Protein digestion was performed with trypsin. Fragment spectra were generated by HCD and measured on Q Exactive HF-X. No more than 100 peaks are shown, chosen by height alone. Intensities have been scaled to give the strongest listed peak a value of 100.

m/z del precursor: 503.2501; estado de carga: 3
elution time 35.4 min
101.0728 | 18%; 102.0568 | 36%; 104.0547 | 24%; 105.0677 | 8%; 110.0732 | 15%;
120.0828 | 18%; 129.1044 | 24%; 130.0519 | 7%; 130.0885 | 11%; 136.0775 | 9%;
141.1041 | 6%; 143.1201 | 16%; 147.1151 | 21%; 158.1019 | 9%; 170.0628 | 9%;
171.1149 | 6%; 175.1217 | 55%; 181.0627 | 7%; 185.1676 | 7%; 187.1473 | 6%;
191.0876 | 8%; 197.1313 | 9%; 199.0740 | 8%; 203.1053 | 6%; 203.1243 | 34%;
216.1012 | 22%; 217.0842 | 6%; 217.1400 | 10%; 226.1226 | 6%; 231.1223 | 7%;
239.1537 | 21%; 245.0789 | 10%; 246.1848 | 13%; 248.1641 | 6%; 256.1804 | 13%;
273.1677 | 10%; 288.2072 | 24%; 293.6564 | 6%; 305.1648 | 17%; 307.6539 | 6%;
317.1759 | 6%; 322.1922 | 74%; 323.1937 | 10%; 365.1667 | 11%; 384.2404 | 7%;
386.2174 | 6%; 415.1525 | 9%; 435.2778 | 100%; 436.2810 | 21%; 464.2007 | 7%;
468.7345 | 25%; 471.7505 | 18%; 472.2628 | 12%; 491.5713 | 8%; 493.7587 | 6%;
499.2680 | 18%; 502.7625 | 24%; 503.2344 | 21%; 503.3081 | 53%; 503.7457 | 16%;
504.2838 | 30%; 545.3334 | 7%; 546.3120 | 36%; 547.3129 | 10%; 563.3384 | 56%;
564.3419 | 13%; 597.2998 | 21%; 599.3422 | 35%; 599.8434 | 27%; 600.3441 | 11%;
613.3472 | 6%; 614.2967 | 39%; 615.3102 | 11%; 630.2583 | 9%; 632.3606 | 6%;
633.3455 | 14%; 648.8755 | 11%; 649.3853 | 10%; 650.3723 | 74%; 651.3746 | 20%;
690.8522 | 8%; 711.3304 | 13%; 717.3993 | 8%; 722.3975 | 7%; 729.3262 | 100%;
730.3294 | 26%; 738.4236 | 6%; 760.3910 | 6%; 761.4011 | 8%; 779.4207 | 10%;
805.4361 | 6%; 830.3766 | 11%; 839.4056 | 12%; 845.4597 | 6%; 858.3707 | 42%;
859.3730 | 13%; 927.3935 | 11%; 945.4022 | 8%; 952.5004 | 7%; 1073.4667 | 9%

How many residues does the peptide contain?
It contains 12 residues.

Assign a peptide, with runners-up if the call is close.
VRQDDDESQIFR
Match confidence: very strong

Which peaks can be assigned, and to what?
y1 +R = 175.1217; y2 +F = 322.1922; y3 +I = 435.2778; y4 +Q = 563.3384; y5 +S = 650.3723; y6 +E = 779.4207; b2 +VR = 256.1804; b3 +Q = 384.2404; b4 +D = 499.2680; b5 +D = 614.2967; b5++ = 307.6539; b6 +D = 729.3262; b6++ = 365.1667; b7 +E = 858.3707; b8 +S = 945.4022; b9 +Q = 1073.4667; y2-NH3 = 305.1648; y4-NH3 = 546.3120; y5-H2O = 632.3606; y5-NH3 = 633.3455; y5-NH3++ = 317.1759; y6-H2O = 761.4011; b2-NH3 = 239.1537; b8-H2O = 927.3935; b8-H2O++ = 464.2007; a7 = 830.3766; int(ES-H2O) = 199.0740; int(SQ) = 216.1012; int(ES) = 217.0842; int(DE) = 245.0789; Imm-Q = 101.0728; Imm-E = 102.0568; Imm-F = 120.0828; y2 isotope = 323.1937; y3 isotope = 436.2810; y4-NH3 isotope = 547.3129; y4 isotope = 564.3419; y5 isotope = 651.3746; b6 isotope = 730.3294; b7 isotope = 859.3730

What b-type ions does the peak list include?
b2, b3, b4, b5, b6, b7, b8 and b9.

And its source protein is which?
DUF2479 domain-containing protein (CNY62_01455, A0A1D2L706, Brochothrix thermosphacta), residues 22 to 33; it is shared, with other genes numbering 1.

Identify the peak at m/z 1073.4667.
m/z: 1073.4667 | Ion: b9 | Description: the first 9 residues (VRQDDDESQ), charge 1+

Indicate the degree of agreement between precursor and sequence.
The theoretical value, m/z 503.2427, yields a relative error of +14.7 ppm.